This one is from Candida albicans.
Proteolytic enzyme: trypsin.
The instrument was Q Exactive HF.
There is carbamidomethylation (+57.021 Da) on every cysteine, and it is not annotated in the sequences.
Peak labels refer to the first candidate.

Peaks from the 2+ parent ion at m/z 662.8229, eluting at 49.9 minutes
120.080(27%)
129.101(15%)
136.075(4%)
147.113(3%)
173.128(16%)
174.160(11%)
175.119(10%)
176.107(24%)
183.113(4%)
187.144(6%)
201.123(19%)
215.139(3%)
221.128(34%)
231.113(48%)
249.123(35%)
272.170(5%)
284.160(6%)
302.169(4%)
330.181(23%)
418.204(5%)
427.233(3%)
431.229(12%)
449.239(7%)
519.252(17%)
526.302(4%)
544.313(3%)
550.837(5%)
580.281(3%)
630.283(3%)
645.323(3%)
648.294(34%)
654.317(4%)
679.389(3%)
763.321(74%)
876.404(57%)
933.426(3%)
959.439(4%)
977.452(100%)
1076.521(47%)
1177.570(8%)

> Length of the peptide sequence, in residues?
It contains 11 residues.

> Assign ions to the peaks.
977.452: y8; 763.321: y6; 876.404: y7; 231.113: b2-H2O; 1076.521: y9; 249.123: b2; 221.128: a2; 648.294: y5; 120.080: immonium F; 330.181: b3-H2O; 201.123: int TV; 519.252: y4; 173.128: int TV-CO; 431.229: b4-H2O; 175.119: y1; 1177.570: y10; 449.239: b4; 187.144: int TL-CO; 284.160: int TVT-H2O; 418.204: y3; 302.169: int TVT; 183.113: int TV-H2O; 959.439: y8-H2O; 215.139: int TL; 580.281: y10-H2O++; 630.283: y5-H2O; 544.313: b5-H2O

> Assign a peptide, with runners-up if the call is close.
1. FTVTLDETNER (very high, 99%)